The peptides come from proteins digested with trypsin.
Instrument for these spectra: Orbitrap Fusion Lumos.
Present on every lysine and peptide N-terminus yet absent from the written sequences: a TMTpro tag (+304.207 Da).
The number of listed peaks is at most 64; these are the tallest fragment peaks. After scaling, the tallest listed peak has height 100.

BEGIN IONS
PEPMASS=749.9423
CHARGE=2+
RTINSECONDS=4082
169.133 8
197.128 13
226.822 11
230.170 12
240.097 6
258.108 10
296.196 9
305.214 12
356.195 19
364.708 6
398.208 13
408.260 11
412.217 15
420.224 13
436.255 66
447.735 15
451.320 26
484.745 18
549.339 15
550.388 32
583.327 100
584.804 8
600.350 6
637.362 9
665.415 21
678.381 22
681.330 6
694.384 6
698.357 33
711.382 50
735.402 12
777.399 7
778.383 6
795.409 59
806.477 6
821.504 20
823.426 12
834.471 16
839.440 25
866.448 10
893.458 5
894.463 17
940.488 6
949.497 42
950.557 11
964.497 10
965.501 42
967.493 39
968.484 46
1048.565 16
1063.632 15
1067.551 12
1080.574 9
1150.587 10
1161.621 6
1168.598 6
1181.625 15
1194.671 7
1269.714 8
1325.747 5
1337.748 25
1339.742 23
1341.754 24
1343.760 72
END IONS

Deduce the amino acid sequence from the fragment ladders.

The precursor m/z of 749.9423 at charge 2+ translates to a neutral mass of 1497.870 Da.

y ladder, starting at 19.018 for water plus a proton, read from the C-terminus:
y1 451.320: +432.302 = K(+304.21)
y2 550.388: +99.068 = V
y3 665.415: +115.027 = D
y? 821.504: +156.089 = possibly R, or G + V
y? 1063.632: +242.128 = possibly E + L/I
The gap from the last y ion to the whole peptide (MH+) is 435.25, which corresponds to M with the terminal +304.21

b ladder from the N-terminus, baseline proton = 1.007:
b1 436.255: +435.248 = M with the terminal +304.21
b2 549.339: +113.084 = L/I
b3 678.381: +129.042 = E
b4 735.402: +57.021 = G
b5 834.471: +99.069 = V
b6 949.497: +115.026 = D
b7 1048.565: +99.068 = V
MH+ - H2O - last b ion: 432.30 = K(+304.21)

The matched peptide reads MLEGVDVK and has a calculated mass of 1497.872 Da. The masses do not tell L from I, so that choice is not read from the ladders.

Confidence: very strong
Identified fragments:
ion	m/z
y1 +K	451.320
y2 +V	550.388
y3 +D	665.415
y5 +GV	821.504
y7 +LE	1063.632
b1 +M	436.255
b2 +L	549.339
b3 +E	678.381
b4 +G	735.402
b5 +V	834.471
b6 +D	949.497
b7 +V	1048.565
a1	408.260
a5	806.477
intact tag	305.214